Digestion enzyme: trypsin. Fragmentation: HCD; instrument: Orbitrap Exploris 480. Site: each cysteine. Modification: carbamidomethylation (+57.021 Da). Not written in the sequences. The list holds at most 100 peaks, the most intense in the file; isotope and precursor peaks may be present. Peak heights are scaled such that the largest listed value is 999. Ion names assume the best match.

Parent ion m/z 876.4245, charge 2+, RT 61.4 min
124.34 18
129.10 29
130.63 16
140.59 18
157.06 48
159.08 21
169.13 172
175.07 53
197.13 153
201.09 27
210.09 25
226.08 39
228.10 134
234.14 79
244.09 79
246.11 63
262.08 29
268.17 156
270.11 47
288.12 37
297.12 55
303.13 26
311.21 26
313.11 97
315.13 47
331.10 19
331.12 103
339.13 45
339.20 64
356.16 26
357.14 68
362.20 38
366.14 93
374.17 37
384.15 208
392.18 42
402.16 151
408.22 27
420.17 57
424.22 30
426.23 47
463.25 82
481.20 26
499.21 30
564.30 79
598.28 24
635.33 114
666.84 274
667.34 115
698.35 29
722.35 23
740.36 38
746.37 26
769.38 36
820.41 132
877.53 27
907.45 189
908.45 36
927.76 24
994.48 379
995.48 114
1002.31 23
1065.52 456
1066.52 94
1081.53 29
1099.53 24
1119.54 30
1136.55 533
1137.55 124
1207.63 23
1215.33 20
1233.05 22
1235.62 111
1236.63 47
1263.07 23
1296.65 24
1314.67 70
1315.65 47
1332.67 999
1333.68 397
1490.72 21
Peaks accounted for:
m/z 234.14: y(2)+
m/z 362.20: y(3)+
m/z 463.25: y(4)+
m/z 564.30: y(5)+
m/z 635.33: y(6)+
m/z 820.41: y(8)+
m/z 907.45: y(9)+
m/z 994.48: y(10)+
m/z 1065.52: y(11)+
m/z 1136.55: y(12)+
m/z 1235.62: y(13)+
m/z 1332.67: y(14)+
m/z 666.84: y(14)++
m/z 175.07: b(2)+
m/z 420.17: b(5)+
m/z 129.10: y(1)-H2O+
m/z 746.37: y(7)-NH3+
m/z 1314.67: y(14)-H2O+
m/z 1315.65: y(14)-NH3+
m/z 157.06: b(2)-H2O+
m/z 244.09: b(3)-H2O+
m/z 331.12: b(4)-H2O+
m/z 402.16: b(5)-H2O+
m/z 499.21: b(6)-H2O+
m/z 598.28: b(7)-H2O+
m/z 740.36: b(9)-H2O+
m/z 392.18: a(5)+
m/z 159.08: int. SA
m/z 169.13: int. PV-CO
m/z 197.13: int. PV
m/z 228.10: int. SSA-H2O
m/z 246.11: int. SSA
m/z 268.17: int. APV
m/z 303.13: int. ASSG
m/z 339.20: int. APVA
m/z 426.23: int. PVAAS
m/z 667.34: y(14)++ isotope
m/z 908.45: y(9)+ isotope
m/z 995.48: y(10)+ isotope
m/z 1066.52: y(11)+ isotope
m/z 1137.55: y(12)+ isotope
m/z 1236.63: y(13)+ isotope
m/z 1333.68: y(14)+ isotope
Best candidate: SSSSAPVAASSGQATTQSK (prob. 99%)
Precursor mass error: +0.6 ppm | Bonds covered: 13 of 18 | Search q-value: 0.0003 | Precursor neutral mass: 1750.834 Da | Order not shown by the fragments: S3-A5, G12-Q13, S18-K19